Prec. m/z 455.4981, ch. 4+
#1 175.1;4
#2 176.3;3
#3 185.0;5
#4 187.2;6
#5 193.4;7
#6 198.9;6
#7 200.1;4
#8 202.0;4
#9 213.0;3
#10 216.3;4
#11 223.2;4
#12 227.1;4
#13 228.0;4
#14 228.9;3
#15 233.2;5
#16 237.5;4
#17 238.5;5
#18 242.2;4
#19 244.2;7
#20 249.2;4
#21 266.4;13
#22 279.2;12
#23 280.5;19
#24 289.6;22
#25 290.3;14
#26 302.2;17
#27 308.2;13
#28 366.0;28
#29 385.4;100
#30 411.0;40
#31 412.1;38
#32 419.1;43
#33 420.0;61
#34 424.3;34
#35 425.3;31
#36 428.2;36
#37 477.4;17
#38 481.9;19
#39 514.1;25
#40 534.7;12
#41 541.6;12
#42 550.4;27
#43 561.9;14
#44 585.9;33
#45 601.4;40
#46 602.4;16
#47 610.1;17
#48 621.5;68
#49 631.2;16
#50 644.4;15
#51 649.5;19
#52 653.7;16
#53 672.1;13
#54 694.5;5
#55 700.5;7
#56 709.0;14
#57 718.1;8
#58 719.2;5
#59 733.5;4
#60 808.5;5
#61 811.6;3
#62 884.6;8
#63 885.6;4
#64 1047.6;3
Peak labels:
175.1	y1
385.4	y3
193.4	y3++
601.4	y5
700.5	y6
884.6	y8
585.9	y11++
621.5	y12++
672.1	y13++
227.1	b2
477.4	b4
649.5	b6
610.1	b12++
653.7	b13++
718.1	b14++
541.6	y10-H2O++
644.4	b13-H2O++
709.0	b14-H2O++
550.4	y10++ or a5
602.4	y5 isotope
885.6	y8 isotope
Leading candidate: PEHLTAASKPSVSEPLR (99%)
Modifications: none
Elemental formula: C79H131N23O26
Theoretical neutral mass: 1817.9636 Da
Error: -0.1 ppm
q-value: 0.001
Precursor neutral mass: 1817.963 Da
Order not shown by the fragments: P1-E2, H3-L4, A7-K9, P10-S11, P15-L16

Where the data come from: The sample was obtained from Arabidopsis thaliana. enzyme=trypsin. MS used: LTQ Orbitrap Velos. The fragment scans are low resolution (about ±0.5 m/z).